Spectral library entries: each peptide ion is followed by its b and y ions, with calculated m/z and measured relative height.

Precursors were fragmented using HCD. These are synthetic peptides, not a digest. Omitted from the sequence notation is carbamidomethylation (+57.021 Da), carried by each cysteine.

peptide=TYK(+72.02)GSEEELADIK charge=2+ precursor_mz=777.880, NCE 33
<pre>
1290.642/45 y11
1090.526/100 y10
1033.505/24 y9
946.473/12 y8
817.430/14 y7
727.357/1 y12^2
688.388/12 y6
645.825/15 y11^2
559.345/18 y5
522.256/2 b4
465.234/23 b3
446.261/22 y4
375.224/17 y3
265.118/15 b2
260.197/31 y2
147.113/17 y1
</pre>

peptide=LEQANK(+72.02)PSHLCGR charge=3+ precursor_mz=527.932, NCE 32
<pre>
1350.647/1 b11
940.473/7 b8
734.852/1 y12^2
704.338/1 b12^2
670.330/3 y11^2
539.270/5 b9^2
505.255/8 y4
442.230/20 b4
371.193/19 b3
243.134/100 b2
232.140/16 y2
196.589/2 y3^2
175.119/44 y1
</pre>

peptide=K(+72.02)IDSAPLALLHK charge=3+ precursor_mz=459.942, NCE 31
<pre>
1064.610/3 y10
981.562/1 b9
862.551/2 y8
797.440/5 b7
791.514/41 y7
694.461/45 y6
684.356/11 b6
616.356/1 b11^2
589.351/9 y11^2
587.304/91 b5
581.377/100 y5
532.809/6 y10^2
516.266/28 b4
510.340/32 y4
491.284/2 b9^2
475.295/4 y9^2
434.742/2 b8^2
431.779/6 y8^2
429.234/20 b3
399.224/7 b7^2
397.256/38 y3
396.261/64 y7^2
342.682/15 b6^2
314.207/23 b2
291.192/5 y5^2
284.172/54 y2
147.113/47 y1
</pre>

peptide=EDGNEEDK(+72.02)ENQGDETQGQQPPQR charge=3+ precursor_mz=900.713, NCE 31
<pre>
1762.652/1 b15
1661.604/1 b14
1532.562/1 b13
1468.677/1 y13
1417.535/1 b12
1360.514/2 b11
1340.619/4 y12
1283.597/2 y11
1232.455/1 b10
1168.571/4 y10
1118.412/4 b9
1039.528/8 y9
989.369/6 b8
974.370/1 b17^2
945.859/1 b16^2
938.480/17 y8
810.422/36 y7
789.253/4 b7
753.400/9 y6
709.271/1 b12^2
674.226/3 b6
625.342/12 y5
584.789/1 y10^2
545.184/6 b5
520.268/1 y9^2
497.283/100 y4
495.188/1 b8^2
469.744/1 y8^2
416.141/3 b4
400.230/13 y3
303.178/2 y2
302.098/5 b3
249.145/13 y4^2
245.077/3 b2
200.619/1 y3^2
175.119/15 y1
</pre>